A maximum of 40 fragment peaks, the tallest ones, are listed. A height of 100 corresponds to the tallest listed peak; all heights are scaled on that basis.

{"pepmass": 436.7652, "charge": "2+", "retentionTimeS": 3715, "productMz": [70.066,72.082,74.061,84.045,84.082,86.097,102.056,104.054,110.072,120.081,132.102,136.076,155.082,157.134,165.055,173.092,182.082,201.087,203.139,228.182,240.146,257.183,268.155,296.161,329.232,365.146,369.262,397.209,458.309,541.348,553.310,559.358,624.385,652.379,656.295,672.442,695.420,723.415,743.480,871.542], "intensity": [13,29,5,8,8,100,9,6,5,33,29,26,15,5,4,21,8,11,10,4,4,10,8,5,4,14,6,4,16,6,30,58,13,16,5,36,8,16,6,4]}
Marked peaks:
imm(V) 72.082
imm(T) 74.061
imm(E-H2O) 84.045
imm(L/I) 86.097
a1 102.056
y1 132.102
a2 173.092
b2 201.087
y2 203.139
b3-H2O 296.161
b4-H2O 397.209
y4 458.309
y5-H2O 541.348
b5-H2O 553.310
y5 559.358
b6-H2O 652.379
y6 672.442
b7-H2O 723.415
y7 743.480
Sequence: EALTRVAL
Probability correct: 99%
Calculated mass: 871.5127 Da; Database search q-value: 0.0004; Source protein: Pleckstrin homology-like domain family B member 3 (PHLDB3, Q6NSJ2); Neutral mass: 871.516 Da

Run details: The sample is from Homo sapiens. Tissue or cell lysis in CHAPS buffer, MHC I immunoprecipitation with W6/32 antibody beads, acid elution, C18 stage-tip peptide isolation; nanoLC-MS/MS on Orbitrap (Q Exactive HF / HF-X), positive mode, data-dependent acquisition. Sample details: extract: MHC class I immunoprecipitated peptides. No protease was used to prepare these peptides.